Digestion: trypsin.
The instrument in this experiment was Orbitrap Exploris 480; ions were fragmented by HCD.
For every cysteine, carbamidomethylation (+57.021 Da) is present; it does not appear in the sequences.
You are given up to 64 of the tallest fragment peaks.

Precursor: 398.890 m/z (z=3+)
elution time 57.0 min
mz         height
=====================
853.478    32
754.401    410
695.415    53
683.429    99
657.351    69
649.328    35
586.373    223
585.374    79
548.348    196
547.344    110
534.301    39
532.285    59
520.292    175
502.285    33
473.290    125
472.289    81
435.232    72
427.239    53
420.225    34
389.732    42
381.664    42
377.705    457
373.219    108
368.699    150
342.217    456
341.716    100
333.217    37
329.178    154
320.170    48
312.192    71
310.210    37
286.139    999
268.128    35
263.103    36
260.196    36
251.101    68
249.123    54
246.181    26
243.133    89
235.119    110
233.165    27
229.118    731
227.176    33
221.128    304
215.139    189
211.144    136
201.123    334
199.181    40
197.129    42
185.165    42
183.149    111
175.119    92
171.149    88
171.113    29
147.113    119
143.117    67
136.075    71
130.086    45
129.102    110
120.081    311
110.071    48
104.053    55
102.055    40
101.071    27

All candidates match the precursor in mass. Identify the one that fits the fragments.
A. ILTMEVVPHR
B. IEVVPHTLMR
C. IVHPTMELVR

The answer is B. In terms of matched b and y ions, the counts are 2 for A, 9 for B and 1 for C.

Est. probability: 0.90
Fragment matches: 102.055: imm E, 104.053: imm M, 110.071: imm H, 175.119: y1, 215.139: a2, 243.133: b2, 320.170: y5-18^2+, 329.178: y5^2+, 368.699: y6-18^2+, 377.705: y6^2+, 427.239: y7^2+, 435.232: internal-VPHT, 502.285: y4-18, 520.292: y4, 532.285: y9-18^2+, 657.351: y5, 754.401: y6, 853.478: y7